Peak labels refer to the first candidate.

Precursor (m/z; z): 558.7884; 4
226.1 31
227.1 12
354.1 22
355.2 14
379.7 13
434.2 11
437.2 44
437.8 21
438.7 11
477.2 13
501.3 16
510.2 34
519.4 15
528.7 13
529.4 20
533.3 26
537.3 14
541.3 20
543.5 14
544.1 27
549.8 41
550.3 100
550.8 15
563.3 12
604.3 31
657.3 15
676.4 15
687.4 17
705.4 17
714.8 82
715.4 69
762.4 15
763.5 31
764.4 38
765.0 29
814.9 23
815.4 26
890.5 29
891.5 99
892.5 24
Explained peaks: 529.4: y4, 528.7: y8^2, 714.8: y11^2 +DEQ, 477.2: y11^3, 764.4: y12^2 +V, 510.2: y12^3, 815.4: y13^2 +T, 434.2: b1 +[TMTpro]-E, 533.3: b2 +V, 604.3: b3 +A, 705.4: b4 +T, 687.4: b4-H2O, 657.3: y10^2 or b9^2
Best candidate: [TMTpro]-EVATVDEQHAYRPQER [0.99]
Modified residues: a TMTpro tag on the N-terminus; Elemental formula: C89[13C]7H151N27[15N]2O32; Monoisotopic mass: 2231.1255 Da; Intensity explained: 31%; Bonds covered: 7 of 15; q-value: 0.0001; Source protein: Lipoprotein LpqB (lpqB, A0A291Q9P2); Taxon: Streptomyces formicae; Measured neutral mass: 2231.124 Da; Order not fixed by the main ion series: D6-Q8, H9-R12, P13-R16

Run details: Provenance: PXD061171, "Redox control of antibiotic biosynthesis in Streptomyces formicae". Material from Streptomyces formicae was analysed. Biomass from SFM agar (5 days, cellophane) lysed in SDS, chloroform/methanol precipitation, trypsin digestion in SDC, TMT16plex labelling, pooled, high-pH reversed-phase fractionation, LC-MS/MS on Orbitrap Eclipse. Conditions of this sample: material: whole-cell biomass; medium: SFM agar; time: 5 days growth. Digestion protease: trypsin. Tandem mass spectra were obtained on Orbitrap Eclipse by means of CID fragmentation. Fragment masses are of low resolution, good to about 0.5 m/z.